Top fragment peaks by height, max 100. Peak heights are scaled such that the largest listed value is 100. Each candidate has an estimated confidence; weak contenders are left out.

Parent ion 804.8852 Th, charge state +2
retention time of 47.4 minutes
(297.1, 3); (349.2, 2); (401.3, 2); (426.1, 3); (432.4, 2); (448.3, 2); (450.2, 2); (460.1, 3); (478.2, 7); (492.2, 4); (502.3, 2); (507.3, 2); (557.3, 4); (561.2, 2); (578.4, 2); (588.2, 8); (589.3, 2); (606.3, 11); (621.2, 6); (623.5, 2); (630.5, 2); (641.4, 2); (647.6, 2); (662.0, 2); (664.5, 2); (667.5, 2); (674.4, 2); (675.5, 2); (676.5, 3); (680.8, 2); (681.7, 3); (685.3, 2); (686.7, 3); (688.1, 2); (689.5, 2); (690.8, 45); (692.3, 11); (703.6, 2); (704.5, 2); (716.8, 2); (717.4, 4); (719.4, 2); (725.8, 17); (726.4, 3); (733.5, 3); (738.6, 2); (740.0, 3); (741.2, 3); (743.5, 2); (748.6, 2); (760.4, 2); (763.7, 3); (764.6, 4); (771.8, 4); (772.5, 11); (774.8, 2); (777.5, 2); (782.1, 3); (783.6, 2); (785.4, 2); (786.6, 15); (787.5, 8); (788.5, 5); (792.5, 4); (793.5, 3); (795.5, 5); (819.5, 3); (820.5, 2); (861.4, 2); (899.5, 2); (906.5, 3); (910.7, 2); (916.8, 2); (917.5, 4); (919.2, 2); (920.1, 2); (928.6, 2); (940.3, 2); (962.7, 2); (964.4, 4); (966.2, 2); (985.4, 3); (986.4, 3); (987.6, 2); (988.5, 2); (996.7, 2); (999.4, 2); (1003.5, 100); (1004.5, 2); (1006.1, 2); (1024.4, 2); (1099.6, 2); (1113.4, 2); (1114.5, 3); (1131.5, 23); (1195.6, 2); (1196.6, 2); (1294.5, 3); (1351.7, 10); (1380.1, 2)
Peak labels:
492.2  y4
692.3  y6
906.5  y8
1003.5  y9
1131.5  y10
1294.5  y11
1351.7  y12
725.8  y13++
478.2  b5
606.3  b6
917.5  b9
988.5  b10
985.4  y9-H2O
1114.5  y10-NH3
297.1  b4-H2O
588.2  b6-H2O
899.5  b9-H2O
1099.6  b11-H2O
1004.5  y9 isotope
Best match: SAVGYQPTLAEEMGR
Conf.: high, 99%
Competing matches: none in contention
Modifications: none | Calculated monoisotopic mass: 1607.7614 Da | Precursor error: -3.4 ppm | Intensity explained: 45% | Precursor neutral mass: 1607.756 Da

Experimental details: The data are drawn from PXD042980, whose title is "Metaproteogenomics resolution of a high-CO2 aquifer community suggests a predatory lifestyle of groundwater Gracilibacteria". Metaproteogenomics of a high-CO2 cold-water geyser groundwater community enriched in Gracilibacteria, sampled over a 12-day time series. Groundwater was sequentially filtered onto 0.2-µm and 0.1-µm filters; metaproteomes were measured for a time series of 0.2-µm filters, pooled size fractions and a bulk 0.1-µm filter to infer Gracilibacteria lifestyle from expressed proteins. Sample conditions: organism: groundwater microbial community; material: filtered groundwater biomass; setting: high-CO2 cold-water geyser groundwater; extract: SDS protein extract, in-gel tryptic digest. Cleaved with trypsin. Peptides were fragmented with CID and the spectra were recorded on LTQ Orbitrap Elite. The fragment scans are low resolution (about ±0.5 m/z).